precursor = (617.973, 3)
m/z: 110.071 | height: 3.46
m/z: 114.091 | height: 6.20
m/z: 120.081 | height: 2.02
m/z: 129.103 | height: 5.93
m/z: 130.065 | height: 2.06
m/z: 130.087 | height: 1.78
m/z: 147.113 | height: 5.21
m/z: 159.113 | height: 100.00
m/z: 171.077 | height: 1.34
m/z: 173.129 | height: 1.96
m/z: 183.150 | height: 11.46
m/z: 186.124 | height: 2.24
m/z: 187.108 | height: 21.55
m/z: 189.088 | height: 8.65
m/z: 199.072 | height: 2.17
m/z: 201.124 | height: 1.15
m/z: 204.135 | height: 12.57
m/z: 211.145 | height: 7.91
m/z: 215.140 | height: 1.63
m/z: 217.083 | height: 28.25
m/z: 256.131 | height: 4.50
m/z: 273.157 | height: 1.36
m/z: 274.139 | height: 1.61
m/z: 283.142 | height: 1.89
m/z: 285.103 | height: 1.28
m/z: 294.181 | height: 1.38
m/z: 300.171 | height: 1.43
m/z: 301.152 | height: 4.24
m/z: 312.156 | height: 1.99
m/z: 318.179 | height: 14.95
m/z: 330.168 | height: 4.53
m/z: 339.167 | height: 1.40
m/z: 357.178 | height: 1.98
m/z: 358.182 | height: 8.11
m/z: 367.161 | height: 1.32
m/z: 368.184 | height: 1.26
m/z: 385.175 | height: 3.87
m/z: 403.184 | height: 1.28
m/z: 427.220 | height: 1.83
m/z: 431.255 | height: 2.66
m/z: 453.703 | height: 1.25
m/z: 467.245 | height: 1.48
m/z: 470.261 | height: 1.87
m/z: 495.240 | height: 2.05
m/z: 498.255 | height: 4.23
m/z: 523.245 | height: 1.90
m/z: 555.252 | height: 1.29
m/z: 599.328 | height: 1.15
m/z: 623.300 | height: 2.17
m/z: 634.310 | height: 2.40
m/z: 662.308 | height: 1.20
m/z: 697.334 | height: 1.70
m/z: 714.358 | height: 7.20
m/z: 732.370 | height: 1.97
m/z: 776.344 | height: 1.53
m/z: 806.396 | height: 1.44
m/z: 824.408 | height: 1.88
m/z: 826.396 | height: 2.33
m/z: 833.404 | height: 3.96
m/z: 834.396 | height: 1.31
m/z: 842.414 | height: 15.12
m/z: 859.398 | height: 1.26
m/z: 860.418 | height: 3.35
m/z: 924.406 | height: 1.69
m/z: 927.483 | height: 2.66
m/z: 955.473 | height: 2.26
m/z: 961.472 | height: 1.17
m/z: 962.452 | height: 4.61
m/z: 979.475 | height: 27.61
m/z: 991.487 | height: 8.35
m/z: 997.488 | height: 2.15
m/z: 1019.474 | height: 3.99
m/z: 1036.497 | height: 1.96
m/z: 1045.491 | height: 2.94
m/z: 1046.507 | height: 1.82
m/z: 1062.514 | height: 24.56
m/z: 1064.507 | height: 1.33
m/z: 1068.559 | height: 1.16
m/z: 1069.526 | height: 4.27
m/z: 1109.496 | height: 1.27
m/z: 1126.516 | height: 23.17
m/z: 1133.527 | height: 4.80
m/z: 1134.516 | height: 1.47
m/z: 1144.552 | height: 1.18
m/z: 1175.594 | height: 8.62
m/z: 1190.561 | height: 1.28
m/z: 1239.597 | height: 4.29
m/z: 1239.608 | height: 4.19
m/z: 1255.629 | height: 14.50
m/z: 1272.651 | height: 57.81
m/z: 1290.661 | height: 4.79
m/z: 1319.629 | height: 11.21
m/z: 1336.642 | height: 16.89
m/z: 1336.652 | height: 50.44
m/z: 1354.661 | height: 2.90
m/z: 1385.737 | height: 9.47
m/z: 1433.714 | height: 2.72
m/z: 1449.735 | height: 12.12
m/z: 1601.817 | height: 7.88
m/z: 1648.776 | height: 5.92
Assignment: unidentified
Neutral mass: 1850.897 Da

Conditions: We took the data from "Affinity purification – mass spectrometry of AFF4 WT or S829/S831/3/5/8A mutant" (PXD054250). Sample organism: Homo sapiens. Sample details: strain: HEK293T; material: cells; treatment: insulin; dose: 100 nM; time: 30 min; extract: anti-FLAG immunoprecipitation. Protein digestion was performed with trypsin. Source instrument: Orbitrap Fusion Lumos. The peak lists were processed by MaxQuant, which moves fragments of known charge to their 1+ m/z.